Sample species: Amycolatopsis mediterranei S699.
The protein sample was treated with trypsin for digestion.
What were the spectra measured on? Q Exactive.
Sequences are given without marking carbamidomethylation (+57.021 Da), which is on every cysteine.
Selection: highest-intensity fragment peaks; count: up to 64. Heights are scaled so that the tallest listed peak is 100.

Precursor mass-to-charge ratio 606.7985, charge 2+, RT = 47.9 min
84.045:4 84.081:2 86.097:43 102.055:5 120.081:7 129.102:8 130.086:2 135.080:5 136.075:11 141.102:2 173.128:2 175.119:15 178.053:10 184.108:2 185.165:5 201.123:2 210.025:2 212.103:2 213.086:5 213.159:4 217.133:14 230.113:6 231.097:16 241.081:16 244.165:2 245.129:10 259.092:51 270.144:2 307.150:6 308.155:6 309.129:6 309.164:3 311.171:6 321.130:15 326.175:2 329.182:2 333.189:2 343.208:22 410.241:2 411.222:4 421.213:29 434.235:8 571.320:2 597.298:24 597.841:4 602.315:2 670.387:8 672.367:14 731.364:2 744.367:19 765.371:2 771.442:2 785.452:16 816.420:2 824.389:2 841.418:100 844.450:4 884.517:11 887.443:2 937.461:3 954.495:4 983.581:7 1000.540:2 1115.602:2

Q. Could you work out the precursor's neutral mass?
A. Using (m/z − 1.00728) × 2, the mass is 1211.582 Da.

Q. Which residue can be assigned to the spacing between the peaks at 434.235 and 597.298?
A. The observed gap, 163.063, agrees with the residue mass of tyrosine (Y), 163.063.

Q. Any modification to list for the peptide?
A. No modifications to list.

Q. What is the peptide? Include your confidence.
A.
#1 EEIPFYTGTR - 99%

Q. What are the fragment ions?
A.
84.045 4 Imm-E-H2O
84.081 2 unassigned
86.097 43 Imm-L/I
102.055 5 a1
120.081 7 Imm-F
129.102 8 unassigned
130.086 2 unassigned
135.080 5 unassigned
136.075 11 Imm-Y
141.102 2 unassigned
173.128 2 unassigned
175.119 15 y1
178.053 10 unassigned
184.108 2 unassigned
185.165 5 unassigned
201.123 2 unassigned
210.025 2 unassigned
212.103 2 unassigned
213.086 5 unassigned
213.159 4 unassigned
217.133 14 int. PF-CO
230.113 6 unassigned
231.097 16 a2
241.081 16 b2-H2O
244.165 2 unassigned
245.129 10 int. PF
259.092 51 b2
270.144 2 unassigned
307.150 6 unassigned
308.155 6 unassigned
309.129 6 unassigned
309.164 3 unassigned
311.171 6 unassigned
321.130 15 unassigned
326.175 2 unassigned
329.182 2 unassigned
333.189 2 y3
343.208 22 unassigned
410.241 2 unassigned
411.222 4 unassigned
421.213 29 y7++
434.235 8 y4
571.320 2 unassigned
597.298 24 y5
597.841 4 unassigned
602.315 2 unassigned
670.387 8 unassigned
672.367 14 unassigned
731.364 2 unassigned
744.367 19 y6
765.371 2 unassigned
771.442 2 unassigned
785.452 16 unassigned
816.420 2 unassigned
824.389 2 y7-NH3
841.418 100 y7
844.450 4 unassigned
884.517 11 unassigned
887.443 2 unassigned
937.461 3 unassigned
954.495 4 y8
983.581 7 unassigned
1000.540 2 unassigned
1115.602 2 unassigned

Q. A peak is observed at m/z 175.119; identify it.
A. The ion observed at m/z 175.119 is y1. It represents the last residue (R), charge 1+.

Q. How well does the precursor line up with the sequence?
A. From the calculated m/z, 606.7984, an error of +0.2 ppm follows.

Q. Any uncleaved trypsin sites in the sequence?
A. Zero.